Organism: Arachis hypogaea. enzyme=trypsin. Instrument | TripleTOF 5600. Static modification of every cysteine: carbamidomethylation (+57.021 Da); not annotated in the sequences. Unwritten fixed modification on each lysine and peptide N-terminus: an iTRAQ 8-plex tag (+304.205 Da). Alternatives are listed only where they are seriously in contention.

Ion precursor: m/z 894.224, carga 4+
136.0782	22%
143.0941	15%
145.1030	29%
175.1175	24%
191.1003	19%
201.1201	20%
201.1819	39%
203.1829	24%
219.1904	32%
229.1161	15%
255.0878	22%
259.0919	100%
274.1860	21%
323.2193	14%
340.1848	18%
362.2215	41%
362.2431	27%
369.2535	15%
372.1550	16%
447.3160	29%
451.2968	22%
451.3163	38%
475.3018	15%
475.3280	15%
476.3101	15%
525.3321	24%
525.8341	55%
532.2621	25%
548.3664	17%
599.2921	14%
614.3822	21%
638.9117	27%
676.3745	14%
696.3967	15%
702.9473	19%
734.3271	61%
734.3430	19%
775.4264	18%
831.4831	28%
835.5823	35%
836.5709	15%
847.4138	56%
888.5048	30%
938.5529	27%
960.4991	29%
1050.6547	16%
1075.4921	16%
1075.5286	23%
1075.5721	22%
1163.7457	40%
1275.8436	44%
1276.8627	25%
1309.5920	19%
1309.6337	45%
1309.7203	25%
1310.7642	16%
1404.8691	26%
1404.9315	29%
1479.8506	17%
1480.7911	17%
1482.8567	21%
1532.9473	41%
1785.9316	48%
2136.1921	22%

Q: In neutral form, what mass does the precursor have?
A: The expression (m/z − 1.00728) × 4 evaluates to 3572.867 Da.

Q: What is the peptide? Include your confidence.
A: KVVDILQQENVNFESFDILSDEEVR (0.99)

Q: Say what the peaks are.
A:
mz,ion
175.12,y1+
274.19,y2+
532.26,y4+
734.33,y6+
847.41,y7+
960.50,y8+
1075.53,y9+
1309.63,y11+
369.25,b1++
836.57,b2+
1050.65,b4+
525.83,b4++
1163.75,b5+
1276.86,b6+
638.91,b6++
1404.93,b7+
702.95,b7++
1532.95,b8+
831.48,b9++
888.50,b10++
2136.19,b13+

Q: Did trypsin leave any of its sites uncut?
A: Yes, 1; the enzyme did not cut after K1.

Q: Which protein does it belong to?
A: Thioredoxin domain-containing protein (Ahy_A03g011579, A0A445DR51), residues 317 to 341.